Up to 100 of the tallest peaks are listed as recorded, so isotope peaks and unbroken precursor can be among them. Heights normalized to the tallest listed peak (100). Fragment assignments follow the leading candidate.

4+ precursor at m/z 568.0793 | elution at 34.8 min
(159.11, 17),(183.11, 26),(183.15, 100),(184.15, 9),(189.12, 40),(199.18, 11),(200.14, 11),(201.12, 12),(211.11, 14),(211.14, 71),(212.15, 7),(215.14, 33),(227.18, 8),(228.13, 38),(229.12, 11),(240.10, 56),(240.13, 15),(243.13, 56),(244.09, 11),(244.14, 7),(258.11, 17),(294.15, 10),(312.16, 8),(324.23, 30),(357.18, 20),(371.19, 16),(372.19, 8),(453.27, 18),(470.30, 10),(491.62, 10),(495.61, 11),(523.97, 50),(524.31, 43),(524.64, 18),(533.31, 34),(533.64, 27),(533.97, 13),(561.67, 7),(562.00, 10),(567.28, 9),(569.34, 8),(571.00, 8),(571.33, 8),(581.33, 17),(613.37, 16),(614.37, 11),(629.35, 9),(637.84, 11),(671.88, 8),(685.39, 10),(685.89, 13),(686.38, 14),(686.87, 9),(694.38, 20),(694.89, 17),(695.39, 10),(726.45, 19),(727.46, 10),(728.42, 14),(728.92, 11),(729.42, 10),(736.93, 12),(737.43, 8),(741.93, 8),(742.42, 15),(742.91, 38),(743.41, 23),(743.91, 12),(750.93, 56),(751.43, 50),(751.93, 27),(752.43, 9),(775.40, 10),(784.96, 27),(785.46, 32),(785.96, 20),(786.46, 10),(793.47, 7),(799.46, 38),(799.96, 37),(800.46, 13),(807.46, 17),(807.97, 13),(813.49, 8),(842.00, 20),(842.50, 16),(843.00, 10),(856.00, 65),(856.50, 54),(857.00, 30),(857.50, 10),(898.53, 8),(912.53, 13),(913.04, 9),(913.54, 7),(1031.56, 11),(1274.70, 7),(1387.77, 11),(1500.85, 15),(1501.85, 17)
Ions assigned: 189.12 = y2 +VA; 685.39 = y12²⁺; 228.13 = b2 +IN; 357.18 = b3 +E; 613.37 = b5 +KK; 726.45 = b6 +I; 813.49 = b7 +S; 1031.56 = b9 +SM; 637.84 = b11²⁺ +KD; 1387.77 = b12 +L; 694.38 = b12²⁺; 1500.85 = b13 +L; 750.93 = b13²⁺; 799.46 = b14²⁺ +P; 533.31 = b14³⁺; 856.00 = b15²⁺ +I; 571.00 = b15³⁺; 912.53 = b16²⁺ +L; 211.11 = b2-NH3; 741.93 = b13-H2O²⁺; 742.42 = b13-NH3²⁺; 200.14 = a2; 324.23 = int(LLP); 371.19 = int(LEQ); 372.19 = int(NEK); 453.27 = int(PILE); 470.30 = int(KDLL); 581.33 = int(PILEQ); 533.64 = b14³⁺+i; 533.97 = b14³⁺+2i; 571.33 = b15³⁺+i; 614.37 = b5+i; 694.89 = b12²⁺+i; 695.39 = b12²⁺+2i; 727.46 = b6+i; 751.43 = b13²⁺+i; 751.93 = b13²⁺+2i; 752.43 = b13²⁺+3i; 799.96 = b14²⁺+i; 800.46 = b14²⁺+2i; 856.50 = b15²⁺+i; 857.00 = b15²⁺+2i; 857.50 = b15²⁺+3i; 1501.85 = b13+i
Possible identities:
1) INEKKISSMKDLLPILEQVA 0.99
PTMs: none; Elemental formula: C101H177N25O31S; Mass error: +5.2 ppm; Explained intensity: 47%; Cleavages seen: 14 of 19; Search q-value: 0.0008; Protein's organism: Nitrospira moscoviensis; Observed mass: 2268.288 Da; Order taken from the database: I1-N2, K10-D11, E17-Q18, V19-A20

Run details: Sample source (organism): Nitrospira moscoviensis. The sample: strain: M-1; genome: NZ_CP011801.1; material: cells; medium: NOB mineral salts medium with nitrite; setting: membrane bioreactor, steady state; extract: membrane protein fraction (DDM solubilised). Proteins were digested with chymotrypsin. Spectrometer: Q Exactive.